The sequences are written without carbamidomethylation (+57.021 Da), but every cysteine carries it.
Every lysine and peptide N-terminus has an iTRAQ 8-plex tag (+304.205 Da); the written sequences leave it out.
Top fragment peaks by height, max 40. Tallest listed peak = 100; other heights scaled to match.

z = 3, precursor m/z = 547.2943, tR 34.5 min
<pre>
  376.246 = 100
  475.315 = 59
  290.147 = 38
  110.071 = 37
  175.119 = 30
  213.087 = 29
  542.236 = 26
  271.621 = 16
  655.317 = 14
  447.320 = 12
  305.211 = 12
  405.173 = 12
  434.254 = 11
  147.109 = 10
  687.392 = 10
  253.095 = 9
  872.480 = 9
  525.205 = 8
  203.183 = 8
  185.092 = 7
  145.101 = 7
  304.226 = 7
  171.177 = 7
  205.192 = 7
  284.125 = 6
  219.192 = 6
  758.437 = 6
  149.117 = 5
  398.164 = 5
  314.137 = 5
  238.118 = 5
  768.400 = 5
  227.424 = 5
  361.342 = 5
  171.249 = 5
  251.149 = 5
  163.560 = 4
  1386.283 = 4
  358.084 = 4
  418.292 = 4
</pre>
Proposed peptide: AVPDANLLHDDR
Confidence: confident
PTMs: only the fixed ones; Calculated monoisotopic mass: 1638.8632 Da; Intensity explained: 80%; Bonds covered: 10 of 11; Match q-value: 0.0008; From protein: G1/S-specific cyclin-D2 (CCND2, A0A452G0V2); Residues: 14-25; Stretches of unproven order: P3-D4
Annotation:
mz,ion
175.119,y1
290.147,y2
405.173,y3
542.236,y4
271.621,y4^2
655.317,y5
768.400,y6
376.246,b1
475.315,b2
687.392,b4
758.437,b5
872.480,b6
525.205,y4-NH3
447.320,a2
185.092,int PD-CO
213.087,int PD
251.149,int LH
253.095,int HD
284.125,int PDA
110.071,H immonium
305.211,whole tag

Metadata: The biological material was derived from Capra hircus. Conditions of this sample: strain: Anhui white goat; material: ovary; itraq mix: prepubertal and pubertal ovaries. For digestion, trypsin was used. Instrument: Q Exactive HF.